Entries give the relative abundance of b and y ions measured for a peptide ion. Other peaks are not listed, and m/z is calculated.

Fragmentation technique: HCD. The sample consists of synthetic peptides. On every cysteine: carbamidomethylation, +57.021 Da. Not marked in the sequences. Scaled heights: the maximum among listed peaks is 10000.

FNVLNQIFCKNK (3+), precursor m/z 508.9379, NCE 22
- 147.113 | 92 = y1
- 261.156 | 117 = y2
- 262.119 | 3992 = b2
- 275.144 | 35 = y4(2+)
- 348.679 | 229 = y5(2+)
- 361.187 | 859 = b3
- 389.251 | 55 = y3
- 405.221 | 121 = y6(2+)
- 469.250 | 238 = y7(2+)
- 474.271 | 102 = b4
- 526.271 | 3711 = y8(2+)
- 549.281 | 188 = y4
- 582.813 | 6265 = y9(2+)
- 588.314 | 115 = b5
- 632.348 | 10000 = y10(2+)
- 689.369 | 4814 = y11(2+)
- 696.350 | 615 = y5
- 716.373 | 198 = b6
- 809.434 | 161 = y6
- 829.457 | 51 = b7
- 937.492 | 47 = y7
- 1051.535 | 83 = y8

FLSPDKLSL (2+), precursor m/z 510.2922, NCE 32
- 132.102 | 2418 = y1
- 219.134 | 1432 = y2
- 261.160 | 7642 = b2
- 332.218 | 157 = y3
- 336.700 | 3960 = y6(2+)
- 348.192 | 1541 = b3
- 380.216 | 968 = y7(2+)
- 401.229 | 225 = b7(2+)
- 460.313 | 1594 = y4
- 575.340 | 1552 = y5
- 672.393 | 6792 = y6
- 759.425 | 10000 = y7
- 801.451 | 505 = b7
- 872.509 | 688 = y8
- 888.483 | 430 = b8

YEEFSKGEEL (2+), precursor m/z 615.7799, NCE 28
- 132.102 | 1595 = y1
- 261.145 | 297 = y2
- 293.113 | 9419 = b2
- 405.206 | 62 = y7(2+)
- 422.156 | 2529 = b3
- 447.209 | 121 = y4
- 469.727 | 94 = y8(2+)
- 485.711 | 169 = b8(2+)
- 550.233 | 324 = b9(2+)
- 569.224 | 378 = b4
- 575.304 | 1658 = y5
- 656.256 | 218 = b5
- 662.336 | 3728 = y6
- 784.351 | 164 = b6
- 809.404 | 4651 = y7
- 841.373 | 204 = b7
- 938.447 | 10000 = y8
- 970.415 | 1227 = b8
- 1067.489 | 2354 = y9
- 1099.458 | 1267 = b9

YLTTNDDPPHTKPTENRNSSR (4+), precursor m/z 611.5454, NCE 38
- 175.119 | 592 = y1
- 277.155 | 1801 = b2
- 367.189 | 1971 = y6(2+)
- 378.202 | 243 = b3
- 463.226 | 264 = y4
- 476.243 | 3057 = y12(3+)
- 508.594 | 2454 = y13(3+)
- 530.760 | 2751 = y9(2+)
- 540.945 | 10000 = y14(3+)
- 579.287 | 427 = y15(3+)
- 594.808 | 1373 = y10(2+)
- 645.331 | 3201 = y11(2+)
- 655.644 | 363 = y17(3+)
- 689.326 | 648 = y18(3+)
- 713.861 | 2620 = y12(2+)
- 723.009 | 278 = y19(3+)
- 733.370 | 466 = y6
- 762.387 | 4634 = y13(2+)
- 810.914 | 7891 = y14(2+)
- 868.427 | 291 = y15(2+)
- 1060.513 | 365 = y9

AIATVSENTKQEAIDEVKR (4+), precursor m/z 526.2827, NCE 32
- 175.119 | 778 = y1
- 185.128 | 4297 = b2
- 201.645 | 75 = y3(2+)
- 256.166 | 580 = b3
- 266.166 | 130 = y4(2+)
- 303.214 | 351 = y2
- 323.680 | 447 = y5(2+)
- 357.213 | 170 = b4
- 380.222 | 483 = y6(2+)
- 402.282 | 546 = y3
- 415.740 | 334 = y7(2+)
- 477.591 | 138 = y12(3+)
- 480.261 | 188 = y8(2+)
- 520.606 | 157 = y13(3+)
- 531.325 | 1036 = y4
- 544.291 | 357 = y9(2+)
- 549.616 | 2017 = y14(3+)
- 582.639 | 2058 = y15(3+)
- 608.338 | 515 = y10(2+)
- 616.322 | 1086 = y16(3+)
- 640.001 | 1644 = y17(3+)
- 646.352 | 2896 = y5
- 658.862 | 715 = y11(2+)
- 672.344 | 122 = b13(2+)
- 715.884 | 1770 = y12(2+)
- 759.436 | 1414 = y6
- 780.405 | 1509 = y13(2+)
- 786.399 | 75 = b8
- 823.921 | 10000 = y14(2+)
- 830.473 | 1260 = y7
- 873.455 | 3523 = y15(2+)
- 900.455 | 42 = b17(2+)
- 923.979 | 410 = y16(2+)
- 959.497 | 914 = y17(2+)
- 959.516 | 914 = y8
- 1087.574 | 967 = y9
- 1215.669 | 207 = y10

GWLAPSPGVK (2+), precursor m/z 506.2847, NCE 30
- 147.113 | 65 = y1
- 244.108 | 10000 = b2
- 246.181 | 32 = y2
- 292.674 | 1055 = y6(2+)
- 357.192 | 3779 = b3
- 400.255 | 2725 = y4
- 428.229 | 662 = b4
- 487.287 | 589 = y5
- 584.340 | 8433 = y6
- 655.377 | 6333 = y7
- 768.461 | 5938 = y8

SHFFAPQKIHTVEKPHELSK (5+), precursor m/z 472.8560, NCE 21
- 147.113 | 486 = y1
- 225.098 | 3669 = b2
- 295.640 | 331 = b5(2+)
- 347.229 | 256 = y3
- 355.695 | 272 = y6(2+)
- 356.201 | 305 = y9(3+)
- 372.167 | 1017 = b3
- 389.884 | 2568 = y10(3+)
- 398.545 | 535 = b10(3+)
- 432.228 | 807 = b11(3+)
- 465.251 | 413 = b12(3+)
- 476.271 | 568 = y4
- 484.264 | 1450 = y8(2+)
- 515.963 | 1522 = y13(3+)
- 519.235 | 3352 = b4
- 533.798 | 939 = y9(2+)
- 558.649 | 876 = y14(3+)
- 583.314 | 352 = b15(3+)
- 584.322 | 786 = y10(2+)
- 590.272 | 2473 = b5
- 591.000 | 10000 = y15(3+)
- 597.314 | 1494 = b10(2+)
- 614.679 | 1592 = y16(3+)
- 710.383 | 623 = y6

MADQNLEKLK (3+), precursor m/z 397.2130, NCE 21
- 147.113 | 550 = y1
- 203.085 | 545 = b2
- 260.197 | 142 = y2
- 388.292 | 185 = y3
- 436.764 | 543 = y7(2+)
- 446.170 | 213 = b4
- 494.277 | 3872 = y8(2+)
- 517.334 | 886 = y4
- 529.796 | 10000 = y9(2+)
- 560.213 | 194 = b5
- 630.419 | 154 = y5
- 744.461 | 439 = y6

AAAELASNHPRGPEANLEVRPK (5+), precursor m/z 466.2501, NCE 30
- 143.081 | 6353 = b2
- 147.113 | 1447 = y1
- 214.119 | 665 = b3
- 244.166 | 980 = y2
- 250.171 | 653 = y4(2+)
- 314.692 | 322 = y5(2+)
- 371.235 | 1146 = y6(2+)
- 400.267 | 1023 = y3
- 428.256 | 357 = y7(2+)
- 488.276 | 733 = y13(3+)
- 499.335 | 4138 = y4
- 533.962 | 1278 = y14(3+)
- 567.289 | 826 = b17(3+)
- 571.976 | 542 = y15(3+)
- 588.299 | 462 = b12(2+)
- 600.987 | 5073 = y16(3+)
- 614.314 | 869 = b7
- 624.666 | 10000 = y17(3+)
- 628.378 | 3733 = y5
- 643.326 | 1771 = b19(3+)
- 662.361 | 9390 = y18(3+)
- 705.375 | 2441 = y19(3+)
- 731.910 | 3530 = y13(2+)
- 741.462 | 836 = y6
- 800.439 | 872 = y14(2+)
- 900.977 | 587 = y16(2+)
- 936.495 | 450 = y17(2+)

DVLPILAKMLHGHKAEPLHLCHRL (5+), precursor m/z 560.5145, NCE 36
- 132.102 | 722 = y1
- 215.103 | 10000 = b2
- 279.150 | 69 = y6(3+)
- 288.203 | 423 = y2
- 293.150 | 446 = y4(2+)
- 328.187 | 689 = b3
- 349.692 | 1025 = y5(2+)
- 418.221 | 3547 = y6(2+)
- 425.262 | 941 = y3
- 458.587 | 200 = y11(3+)
- 474.763 | 177 = y7(2+)
- 504.273 | 1071 = y12(3+)
- 523.281 | 5117 = y13(3+)
- 523.290 | 5117 = y8(2+)
- 568.967 | 1340 = y14(3+)
- 585.293 | 3276 = y4
- 587.811 | 402 = y9(2+)
- 606.662 | 612 = y15(3+)
- 623.330 | 1725 = y10(2+)
- 650.342 | 2239 = y16(3+)
- 687.377 | 1807 = y11(2+)
- 693.040 | 2642 = y17(3+)
- 698.377 | 2937 = y5
- 716.719 | 5278 = y18(3+)
- 754.414 | 7427 = y19(3+)
- 755.907 | 671 = y12(2+)
- 784.417 | 1611 = y13(2+)
- 792.101 | 2549 = b21(3+)
- 792.109 | 2549 = y20(3+)
- 824.459 | 829 = y21(3+)
- 835.436 | 1238 = y6
- 852.947 | 1373 = y14(2+)
- 909.489 | 732 = y15(2+)
- 948.520 | 132 = y7
- 975.009 | 656 = y16(2+)
- 1039.057 | 272 = y17(2+)
- 1045.572 | 887 = y8
- 1074.575 | 337 = y18(2+)
- 1131.117 | 132 = y19(2+)
- 1174.615 | 86 = y9
- 1245.652 | 98 = y10